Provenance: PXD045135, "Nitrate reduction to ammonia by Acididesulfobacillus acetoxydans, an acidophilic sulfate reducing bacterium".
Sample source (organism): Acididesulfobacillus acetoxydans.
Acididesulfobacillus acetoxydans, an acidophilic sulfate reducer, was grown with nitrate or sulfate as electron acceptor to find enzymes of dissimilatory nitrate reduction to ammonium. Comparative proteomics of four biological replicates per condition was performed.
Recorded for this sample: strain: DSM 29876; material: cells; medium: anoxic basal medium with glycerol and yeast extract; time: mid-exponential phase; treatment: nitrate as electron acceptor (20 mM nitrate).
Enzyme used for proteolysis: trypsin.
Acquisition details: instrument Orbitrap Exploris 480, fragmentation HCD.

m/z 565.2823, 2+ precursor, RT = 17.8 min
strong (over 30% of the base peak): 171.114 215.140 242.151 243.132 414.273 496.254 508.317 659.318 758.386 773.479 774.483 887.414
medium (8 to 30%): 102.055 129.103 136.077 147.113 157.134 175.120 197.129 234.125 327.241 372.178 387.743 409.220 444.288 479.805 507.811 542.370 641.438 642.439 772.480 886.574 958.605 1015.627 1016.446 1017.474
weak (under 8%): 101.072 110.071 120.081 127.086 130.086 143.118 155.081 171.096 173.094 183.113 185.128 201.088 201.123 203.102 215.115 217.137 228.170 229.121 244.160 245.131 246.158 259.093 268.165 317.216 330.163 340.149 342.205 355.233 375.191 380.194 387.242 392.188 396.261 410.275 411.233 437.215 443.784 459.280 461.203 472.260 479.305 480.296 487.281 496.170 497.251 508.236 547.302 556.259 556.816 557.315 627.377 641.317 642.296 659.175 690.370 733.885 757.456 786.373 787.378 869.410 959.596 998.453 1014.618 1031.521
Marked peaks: y1 175.120; y2 246.158; y3 409.220; y4 496.254; y5 659.318; y5^2 330.163; y6 758.386; b2 243.132; b3 372.178; y5-17 642.296; a2 215.140; E immonium 102.055; Y immonium 136.077
Best hit: LEEVYSYAR
Conf.: firm
Calculated monoisotopic mass: 1128.5451 Da
Share of listed intensity explained: 28%
Bond coverage: 7 of 8
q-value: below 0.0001
From protein: Oligopeptidase F (DEACI_1797, A0A8S0WN92)
Residues: 72-80
Organism: Acididesulfobacillus acetoxydans
Neutral mass: 1128.550 Da
Stretches of unproven order: L1-E2
Looks chimeric with: LGALMVKPGLK [z=2] - y1 147.113; b2 171.114; b3 242.151; b4 355.233; y4 414.273; y5 542.370; y6 641.438; y7 772.480